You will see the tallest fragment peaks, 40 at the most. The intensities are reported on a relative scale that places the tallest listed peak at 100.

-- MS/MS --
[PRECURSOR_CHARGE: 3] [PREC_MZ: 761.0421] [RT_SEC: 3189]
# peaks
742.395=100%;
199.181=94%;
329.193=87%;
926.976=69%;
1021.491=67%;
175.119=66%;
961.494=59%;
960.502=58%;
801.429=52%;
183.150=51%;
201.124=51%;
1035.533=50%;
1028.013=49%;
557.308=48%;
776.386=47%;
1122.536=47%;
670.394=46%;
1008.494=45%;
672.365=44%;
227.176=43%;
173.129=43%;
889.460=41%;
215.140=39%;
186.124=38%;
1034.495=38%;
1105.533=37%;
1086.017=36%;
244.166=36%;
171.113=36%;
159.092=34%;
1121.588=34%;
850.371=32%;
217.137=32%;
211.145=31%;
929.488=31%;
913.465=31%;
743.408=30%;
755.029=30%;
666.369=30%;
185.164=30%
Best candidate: AGFMTTIHAYTGTQMLLDGPR [probable]
Formula: C100H157N27O30S2; Theoretical neutral mass: 2280.1031 Da; Share of listed intensity explained: 21%; Bond coverage: 7 of 20; Neutral mass: 2280.104 Da
Fragment ions:
| m/z | ion |
|---|---|
| 175.119 | y1 |
| 329.193 | y3 |
| 557.308 | y5 |
| 670.394 | y6 |
| 801.429 | y7 |
| 929.488 | y8 |
| 1105.533 | y20(2+) |
| 755.029 | precursor-H2O(3+) |

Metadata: Enzyme used for proteolysis: trypsin.